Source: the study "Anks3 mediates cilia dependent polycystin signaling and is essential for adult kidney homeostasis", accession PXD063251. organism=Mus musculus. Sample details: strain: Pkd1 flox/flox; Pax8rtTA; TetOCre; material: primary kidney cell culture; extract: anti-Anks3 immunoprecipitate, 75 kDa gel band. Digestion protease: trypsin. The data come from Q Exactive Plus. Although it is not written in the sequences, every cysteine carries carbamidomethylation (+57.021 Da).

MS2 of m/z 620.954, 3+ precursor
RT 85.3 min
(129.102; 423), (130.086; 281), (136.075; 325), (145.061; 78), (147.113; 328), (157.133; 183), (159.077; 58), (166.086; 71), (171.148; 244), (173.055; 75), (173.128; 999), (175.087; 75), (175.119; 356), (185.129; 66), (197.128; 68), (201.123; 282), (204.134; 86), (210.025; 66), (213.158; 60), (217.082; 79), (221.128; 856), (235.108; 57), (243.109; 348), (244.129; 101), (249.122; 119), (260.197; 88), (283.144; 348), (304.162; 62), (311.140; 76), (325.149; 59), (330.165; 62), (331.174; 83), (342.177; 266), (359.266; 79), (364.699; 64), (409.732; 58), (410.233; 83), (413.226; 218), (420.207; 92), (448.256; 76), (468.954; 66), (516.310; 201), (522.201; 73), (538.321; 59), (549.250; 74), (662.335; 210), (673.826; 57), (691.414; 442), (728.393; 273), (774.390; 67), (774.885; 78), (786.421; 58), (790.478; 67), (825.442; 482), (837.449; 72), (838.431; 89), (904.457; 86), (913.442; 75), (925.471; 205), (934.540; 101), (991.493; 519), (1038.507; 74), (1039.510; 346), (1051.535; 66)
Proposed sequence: DGENVMM[+15.9949]KDPPDLLDR
Probability: 45%
Other contenders: DGENVM[+15.9949]MKDPPDLLDR - 45%
Protein match: Spermatid perinuclear RNA-binding protein (Strbp, Q91WM1) | Protein positions: 177-192
Labelled peaks for the leading candidate: 825.442 y7; 175.119 y1; 728.393 y6; 413.226 y7^2; 516.310 y4; 145.061 a2; 173.055 b2; 1051.535 y9-NH3; 364.699 y6^2; 673.826 y11^2